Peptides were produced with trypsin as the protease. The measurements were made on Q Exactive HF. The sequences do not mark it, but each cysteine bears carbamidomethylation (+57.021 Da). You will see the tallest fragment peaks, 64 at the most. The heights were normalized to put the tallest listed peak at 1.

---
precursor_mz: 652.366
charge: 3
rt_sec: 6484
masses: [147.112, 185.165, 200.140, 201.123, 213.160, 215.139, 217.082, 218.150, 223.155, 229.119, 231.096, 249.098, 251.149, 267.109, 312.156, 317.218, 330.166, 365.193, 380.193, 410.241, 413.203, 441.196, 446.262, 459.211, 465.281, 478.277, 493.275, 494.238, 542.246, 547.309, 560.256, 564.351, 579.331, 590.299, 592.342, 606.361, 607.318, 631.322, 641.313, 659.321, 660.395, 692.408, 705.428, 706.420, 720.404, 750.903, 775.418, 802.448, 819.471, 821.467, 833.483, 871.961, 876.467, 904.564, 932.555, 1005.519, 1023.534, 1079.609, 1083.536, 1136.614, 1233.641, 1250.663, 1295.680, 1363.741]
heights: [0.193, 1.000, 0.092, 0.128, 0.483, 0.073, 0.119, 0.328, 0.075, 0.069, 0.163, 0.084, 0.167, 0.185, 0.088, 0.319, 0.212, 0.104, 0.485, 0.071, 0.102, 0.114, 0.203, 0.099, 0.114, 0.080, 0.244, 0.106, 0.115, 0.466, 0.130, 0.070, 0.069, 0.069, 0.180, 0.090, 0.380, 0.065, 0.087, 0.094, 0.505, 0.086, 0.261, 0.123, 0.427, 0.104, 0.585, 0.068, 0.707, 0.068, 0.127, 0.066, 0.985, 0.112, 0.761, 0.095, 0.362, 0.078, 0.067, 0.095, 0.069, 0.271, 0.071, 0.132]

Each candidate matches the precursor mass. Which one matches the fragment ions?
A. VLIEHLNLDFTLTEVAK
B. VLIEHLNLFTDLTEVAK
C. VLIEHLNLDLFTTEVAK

B (VLIEHLNLFTDLTEVAK).

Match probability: 0.99
Interpreted peaks: 147.112: y1, 185.165: a2, 200.140: y2-H2O, 201.123: y2-NH3, 213.160: b2, 215.139: internal LT, 217.082: internal TD, 218.150: y2, 223.155: internal HL-CO, 229.119: internal DL, 231.096: internal TE, 249.098: internal EH-H2O, 251.149: internal HL, 267.109: internal EH, 312.156: internal TDL-H2O, 317.218: y3, 330.166: internal TDL, 365.193: internal HLN, 380.193: internal IEH, 410.241: b7++, 446.262: y4, 459.211: internal DLTE, 478.277: internal HLNL, 493.275: internal LIEH, 494.238: internal EHLN, 547.309: y5, 564.351: a5, 592.342: b5, 660.395: y6, 705.428: b6, 750.903: y13++, 775.418: y7, 802.448: b7-NH3, 819.471: b7, 871.961: y15++, 876.467: y8, 904.564: a8, 932.555: b8, 1005.519: y9-H2O, 1023.534: y9, 1079.609: b9, 1136.614: y10, 1233.641: y11-NH3, 1250.663: y11, 1363.741: y12